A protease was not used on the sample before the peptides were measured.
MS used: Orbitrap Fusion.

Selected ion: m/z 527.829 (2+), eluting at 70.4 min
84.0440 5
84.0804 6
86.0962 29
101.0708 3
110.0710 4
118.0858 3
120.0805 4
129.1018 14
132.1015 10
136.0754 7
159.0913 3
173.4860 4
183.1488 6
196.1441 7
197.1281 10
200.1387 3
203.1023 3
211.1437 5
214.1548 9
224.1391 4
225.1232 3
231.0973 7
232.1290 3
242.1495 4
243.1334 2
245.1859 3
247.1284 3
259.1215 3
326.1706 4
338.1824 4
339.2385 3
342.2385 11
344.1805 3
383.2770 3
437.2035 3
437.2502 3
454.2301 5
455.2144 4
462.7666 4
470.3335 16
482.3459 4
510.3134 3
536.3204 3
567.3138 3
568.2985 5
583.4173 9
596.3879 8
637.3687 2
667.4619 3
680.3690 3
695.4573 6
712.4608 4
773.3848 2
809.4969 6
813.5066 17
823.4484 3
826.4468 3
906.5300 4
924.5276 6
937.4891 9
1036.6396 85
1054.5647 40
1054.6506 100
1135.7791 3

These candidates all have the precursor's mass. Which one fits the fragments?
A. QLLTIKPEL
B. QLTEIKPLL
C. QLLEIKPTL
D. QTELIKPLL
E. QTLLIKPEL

It is B, QLTEIKPLL. b and y ions with a match: 3 for A, 8 for B, 3 for C, 5 for D and 2 for E.

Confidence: 99%
Explained peaks: 84.0440 imm E-H2O, 84.0804 imm K-NH3, 86.0962 imm L/I, 101.0708 a(1), 132.1015 y(1), 214.1548 a(2), 224.1391 b(2)-H2O, 225.1232 b(2)-NH3, 242.1495 b(2), 245.1859 y(2), 326.1706 b(3)-NH3, 339.2385 IKP internal, 342.2385 y(3), 344.1805 LTE internal, 454.2301 b(4)-H2O, 455.2144 b(4)-NH3, 470.3335 y(4), 567.3138 b(5)-H2O, 568.2985 b(5)-NH3, 583.4173 y(5), 712.4608 y(6), 813.5066 y(7), 906.5300 b(8)-NH3, 1054.6506 parent
Likely co-fragmented peptide: RLIVNVNDL (2+), giving 247.1284 y(2), 383.2770 b(3), 482.3459 b(4), 596.3879 b(5), 695.4573 b(6), 809.4969 b(7), 924.5276 b(8)